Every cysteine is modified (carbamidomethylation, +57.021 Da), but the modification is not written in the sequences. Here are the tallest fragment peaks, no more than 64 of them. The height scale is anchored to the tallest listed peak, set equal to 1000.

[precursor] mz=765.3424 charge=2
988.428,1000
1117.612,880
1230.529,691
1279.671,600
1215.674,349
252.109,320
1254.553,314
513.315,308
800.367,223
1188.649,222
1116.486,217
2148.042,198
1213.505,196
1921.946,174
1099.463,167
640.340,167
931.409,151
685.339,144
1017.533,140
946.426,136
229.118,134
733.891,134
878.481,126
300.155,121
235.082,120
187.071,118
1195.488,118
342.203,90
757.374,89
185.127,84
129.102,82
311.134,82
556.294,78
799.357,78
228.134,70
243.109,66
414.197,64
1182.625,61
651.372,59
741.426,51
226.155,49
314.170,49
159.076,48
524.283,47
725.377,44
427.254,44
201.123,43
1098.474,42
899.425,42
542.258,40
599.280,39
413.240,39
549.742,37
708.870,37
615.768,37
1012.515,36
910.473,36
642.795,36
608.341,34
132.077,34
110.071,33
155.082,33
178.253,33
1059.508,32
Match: DAINQGMDEELER(+10.01)
Assignment confidence: firm
Formula: C54[13C]6H98N14[15N]4O26S | Error: -0.0 ppm | Matched intensity: 38% | Source protein: Pyruvate dehydrogenase E1 component subunit beta, mitochondrial (PDHB, P11177) | Location: 37-49 | Neutral mass: 1528.670 Da | Stretches of unproven order: D1-A2
Fragment annotation:
988.428,1000 [y8]
1117.612,880 [?]
1230.529,691 [y10]
1279.671,600 [?]
1215.674,349 [?]
252.109,320 [?]
1254.553,314 [?]
513.315,308 [?]
800.367,223 [y6]
1188.649,222 [?]
1116.486,217 [y9]
2148.042,198 [?]
1213.505,196 [y10-NH3]
1921.946,174 [?]
1099.463,167 [y9-NH3]
640.340,167 [?]
931.409,151 [y7]
685.339,144 [y5]
1017.533,140 [?]
946.426,136 [?]
229.118,134 [?]
733.891,134 [?]
878.481,126 [?]
300.155,121 [b3]
235.082,120 [?]
187.071,118 [b2]
1195.488,118 [?]
342.203,90 [?]
757.374,89 [?]
185.127,84 [y1]
129.102,82 [?]
311.134,82 [?]
556.294,78 [y4]
799.357,78 [?]
228.134,70 [?]
243.109,66 [?]
414.197,64 [b4]
1182.625,61 [?]
651.372,59 [?]
741.426,51 [?]
226.155,49 [?]
314.170,49 [y2]
159.076,48 [a2]
524.283,47 [?]
725.377,44 [?]
427.254,44 [y3]
201.123,43 [?]
1098.474,42 [y9-H2O]
899.425,42 [?]
542.258,40 [b5]
599.280,39 [b6]
413.240,39 [?]
549.742,37 [y9-H2O^2+]
708.870,37 [?]
615.768,37 [y10^2+]
1012.515,36 [?]
910.473,36 [?]
642.795,36 [?]
608.341,34 [?]
132.077,34 [?]
110.071,33 [?]
155.082,33 [?]
178.253,33 [?]
1059.508,32 [?]

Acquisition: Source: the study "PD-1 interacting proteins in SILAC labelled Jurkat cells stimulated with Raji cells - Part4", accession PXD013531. In terms of species, the sample is from Homo sapiens. Sample details: strain: Jurkat T cells with heavy-labelled Raji B cells; material: PD-1-OST affinity-purified complexes from cell lysate; extract: Strep-Tactin affinity purification. Peptides were generated by digestion with trypsin. MS instrument: Orbitrap Fusion Lumos. Charge deconvolution was applied to those fragments whose charge was readable.